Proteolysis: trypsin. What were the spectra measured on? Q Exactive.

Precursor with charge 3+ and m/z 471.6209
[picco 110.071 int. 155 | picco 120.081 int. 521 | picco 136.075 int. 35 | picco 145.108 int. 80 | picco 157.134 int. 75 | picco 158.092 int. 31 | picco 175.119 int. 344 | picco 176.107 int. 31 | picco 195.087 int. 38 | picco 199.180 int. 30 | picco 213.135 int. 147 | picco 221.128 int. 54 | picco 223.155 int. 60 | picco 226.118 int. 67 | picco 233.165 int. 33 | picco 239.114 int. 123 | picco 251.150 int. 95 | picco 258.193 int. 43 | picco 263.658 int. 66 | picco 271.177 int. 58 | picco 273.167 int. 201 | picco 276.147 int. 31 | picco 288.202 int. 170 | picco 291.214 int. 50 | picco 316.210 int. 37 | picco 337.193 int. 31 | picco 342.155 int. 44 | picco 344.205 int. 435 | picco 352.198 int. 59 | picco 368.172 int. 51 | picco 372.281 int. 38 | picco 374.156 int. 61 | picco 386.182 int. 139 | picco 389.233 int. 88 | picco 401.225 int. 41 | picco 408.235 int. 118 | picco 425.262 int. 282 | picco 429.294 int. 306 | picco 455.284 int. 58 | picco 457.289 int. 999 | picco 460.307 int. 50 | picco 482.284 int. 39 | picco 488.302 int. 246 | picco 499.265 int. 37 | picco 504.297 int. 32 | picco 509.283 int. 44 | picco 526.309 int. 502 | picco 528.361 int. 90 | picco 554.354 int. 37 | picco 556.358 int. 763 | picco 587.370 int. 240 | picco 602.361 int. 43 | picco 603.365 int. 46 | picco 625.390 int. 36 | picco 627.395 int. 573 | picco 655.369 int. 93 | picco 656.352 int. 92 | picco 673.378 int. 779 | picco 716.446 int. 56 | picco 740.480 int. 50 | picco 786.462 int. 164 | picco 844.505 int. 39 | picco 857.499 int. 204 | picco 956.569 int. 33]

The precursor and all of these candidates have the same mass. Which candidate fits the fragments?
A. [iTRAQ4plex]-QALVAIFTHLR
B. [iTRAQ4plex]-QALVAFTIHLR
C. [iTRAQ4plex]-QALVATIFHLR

Result: A, [iTRAQ4plex]-QALVAIFTHLR.

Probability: 99%
Annotation: Imm-H at 110.071; Imm-F at 120.081; tag ion at 145.108; y1-NH3 at 158.092; y1 at 175.119; y3++ at 213.135; internal-HL-CO at 223.155; internal-TH at 239.114; internal-HL at 251.150; y4++ at 263.658; y2-NH3 at 271.177; b1 at 273.167; y2 at 288.202; a2 at 316.210; y5++ at 337.193; b2 at 344.205; internal-THL at 352.198; internal-FTH-H2O at 368.172; internal-FTH at 386.182; y3-NH3 at 408.235; y3 at 425.262; a3 at 429.294; b3 at 457.289; internal-IFTH at 499.265; y4-NH3 at 509.283; y4 at 526.309; a4 at 528.361; b4 at 556.358; b5 at 627.395; y5-H2O at 655.369; y5-NH3 at 656.352; y5 at 673.378; b6 at 740.480; y6 at 786.462; y7 at 857.499; y8 at 956.569